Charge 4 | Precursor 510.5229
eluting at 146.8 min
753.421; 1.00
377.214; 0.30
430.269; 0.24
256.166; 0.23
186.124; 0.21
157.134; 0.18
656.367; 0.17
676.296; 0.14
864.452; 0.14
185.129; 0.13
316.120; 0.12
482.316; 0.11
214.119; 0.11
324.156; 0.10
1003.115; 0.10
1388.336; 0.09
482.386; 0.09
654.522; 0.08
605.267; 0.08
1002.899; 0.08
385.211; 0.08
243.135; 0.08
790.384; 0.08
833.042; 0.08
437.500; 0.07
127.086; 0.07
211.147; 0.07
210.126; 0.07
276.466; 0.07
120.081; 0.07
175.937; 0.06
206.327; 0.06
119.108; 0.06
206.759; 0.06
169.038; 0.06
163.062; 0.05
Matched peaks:
430.269  y3
656.367  y5
753.421  y6
377.214  y6++
214.119  b2
605.267  b5
676.296  b6
864.452  y7-H2O
186.124  a2
157.134  internal AI-CO
185.129  internal AI
243.135  internal LE
256.166  internal LAA
324.156  internal EPP
385.211  internal AALE
120.081  imm(F)
Peptide call: NVFDEAILAALEPPEPK[+58.0055]K (outside chance, 35%)
Measured neutral mass: 2038.062 Da

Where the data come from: The sample was prepared from Homo sapiens. Doxycycline-induced BirA-Rho GTPase, 50 uM biotin 16 h, RIPA lysis, streptavidin pulldown, gel stacking band, trypsin digestion, nanoLC 3 h gradient, Orbitrap Fusion HCD, Mascot search. Conditions of this sample: material: immortalized podocytes, streptavidin pulldown; treatment: BioID bait Cdc42; genotype: wild type. The digest was prepared with trypsin. MS/MS acquired on Orbitrap Fusion.